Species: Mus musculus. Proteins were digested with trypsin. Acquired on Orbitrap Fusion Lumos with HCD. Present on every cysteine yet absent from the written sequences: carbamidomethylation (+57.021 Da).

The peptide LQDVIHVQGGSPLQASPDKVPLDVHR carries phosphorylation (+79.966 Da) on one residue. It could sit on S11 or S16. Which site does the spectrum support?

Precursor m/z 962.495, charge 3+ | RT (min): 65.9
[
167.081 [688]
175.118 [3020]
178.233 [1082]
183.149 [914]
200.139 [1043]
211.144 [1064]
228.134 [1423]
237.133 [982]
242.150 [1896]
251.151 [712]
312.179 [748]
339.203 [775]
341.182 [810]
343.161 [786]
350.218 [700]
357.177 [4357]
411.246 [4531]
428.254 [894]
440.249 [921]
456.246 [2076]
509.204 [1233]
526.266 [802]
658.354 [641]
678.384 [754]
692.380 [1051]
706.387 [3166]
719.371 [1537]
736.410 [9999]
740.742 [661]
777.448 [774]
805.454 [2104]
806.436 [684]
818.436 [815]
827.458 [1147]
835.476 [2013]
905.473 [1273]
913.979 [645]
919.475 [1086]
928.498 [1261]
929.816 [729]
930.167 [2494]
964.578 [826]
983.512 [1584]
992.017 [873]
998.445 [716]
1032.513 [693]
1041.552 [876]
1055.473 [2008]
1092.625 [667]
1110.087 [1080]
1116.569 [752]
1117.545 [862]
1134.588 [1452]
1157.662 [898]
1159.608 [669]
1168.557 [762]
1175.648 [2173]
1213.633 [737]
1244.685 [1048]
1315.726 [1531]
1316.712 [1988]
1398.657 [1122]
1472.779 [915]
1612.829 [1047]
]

The ion evidence from b11 at 1134.588 and b14 at 1472.779 matches a modified S16 and not a modification on S11. The modification is placed on S16, which gives LQDVIHVQGGSPLQAS[+79.9663]PDKVPLDVHR.

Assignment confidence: 0.99
Assigned peaks: {"736.41": "y6", "411.25": "y3", "357.18": "b3", "706.39": "b6", "175.12": "y1", "1175.65": "y10", "805.45": "b7", "456.25": "b4", "835.48": "y7", "242.15": "b2", "1315.73": "y12-H3PO4", "1134.59": "b11", "228.13": "internal VQ", "827.46": "y15-H3PO4(2+)", "1110.09": "y21-H3PO4(2+)", "211.14": "internal PL", "1244.69": "y11-H3PO4", "1612.83": "b16-H3PO4", "200.14": "internal VQ-CO", "237.13": "internal HV", "440.25": "internal PDKV", "1472.78": "b14", "183.15": "internal PL-CO", "1041.55": "y20-H3PO4(2+)", "992.02": "y19-H3PO4(2+)", "341.18": "internal PDK", "526.27": "y4", "343.16": "internal QDV", "339.20": "internal PLQ", "1116.57": "b11-H2O", "312.18": "y2", "1213.63": "b12-H2O", "251.15": "internal IH", "350.22": "internal VIH", "658.35": "y12-H3PO4(2+)"}